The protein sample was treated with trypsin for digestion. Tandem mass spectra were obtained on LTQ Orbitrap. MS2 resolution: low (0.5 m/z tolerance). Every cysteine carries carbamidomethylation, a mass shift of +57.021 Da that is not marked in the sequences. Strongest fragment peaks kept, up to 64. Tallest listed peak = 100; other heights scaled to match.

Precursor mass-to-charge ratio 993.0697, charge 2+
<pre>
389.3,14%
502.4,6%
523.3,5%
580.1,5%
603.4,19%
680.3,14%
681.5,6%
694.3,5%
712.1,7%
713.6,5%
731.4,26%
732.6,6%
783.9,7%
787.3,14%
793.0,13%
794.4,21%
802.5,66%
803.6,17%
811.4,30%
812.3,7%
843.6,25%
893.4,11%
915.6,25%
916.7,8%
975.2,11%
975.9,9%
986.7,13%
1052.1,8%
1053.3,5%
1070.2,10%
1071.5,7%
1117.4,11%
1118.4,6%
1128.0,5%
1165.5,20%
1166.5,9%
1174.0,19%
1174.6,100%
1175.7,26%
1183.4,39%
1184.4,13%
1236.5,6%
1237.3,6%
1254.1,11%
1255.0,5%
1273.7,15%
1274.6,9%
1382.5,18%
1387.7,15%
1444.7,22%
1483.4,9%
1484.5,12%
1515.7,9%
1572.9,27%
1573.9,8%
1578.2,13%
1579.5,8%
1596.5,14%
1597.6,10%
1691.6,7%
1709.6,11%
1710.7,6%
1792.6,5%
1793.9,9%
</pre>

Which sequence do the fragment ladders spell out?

Precursor record: m/z 993.0697 | charge 2+ | neutral mass 1984.125 Da.

The y series goes from the C-terminus, and its starting value is water plus a proton (19.018):
y? 389.3: +370.3 = a gap that this step does not resolve
y? 502.4: +113.1 = L/I
y? 603.4: +101.0 = T
y? 731.4: +128.0 = K/Q
y? 802.5: +71.1 = A
y? 915.6: +113.1 = L/I
y? 986.7: +71.1 = A
y? 1117.4: +130.7 = M
y? 1174.6: +57.2 = G
y? 1273.7: +99.1 = V
y? 1387.7: +114.0 = N
y? 1444.7: +57.0 = G
y? 1515.7: +71.0 = A
y? 1572.9: +57.2 = G
Between the last y ion and the whole peptide (MH+): 412.2 = a gap that this step does not resolve

What the steps support is <412.2>GAGNVGMALA(K/Q)TL<370.3>; they leave the rest open. Read L as L or I.

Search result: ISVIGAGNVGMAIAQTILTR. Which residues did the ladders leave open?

ISVI weighs 412.269, for the gap of 412.2.
LTR weighs 370.233, for the gap of 370.3.
Peptide mass: 1984.114 Da (calculated).

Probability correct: 0.99
Identified fragments: 389.3 = y3 | 502.4 = y4 | 523.3 = b6-18 | 603.4 = y5 | 731.4 = y6 | 794.4 = b9-17 | 802.5 = y7 | 803.6 = y7 isotope | 811.4 = b9 | 812.3 = b9 isotope | 843.6 = y17^2 | 915.6 = y8 | 916.7 = y8 isotope | 986.7 = y9 | 1117.4 = y10 | 1118.4 = y10 isotope | 1165.5 = b13-18 | 1166.5 = b13-18 isotope | 1174.6 = y11 | 1175.7 = y11 isotope | 1273.7 = y12 | 1274.6 = y12 isotope | 1387.7 = y13 | 1444.7 = y14 | 1515.7 = y15 | 1572.9 = y16 | 1573.9 = y16 isotope | 1793.9 = b19-17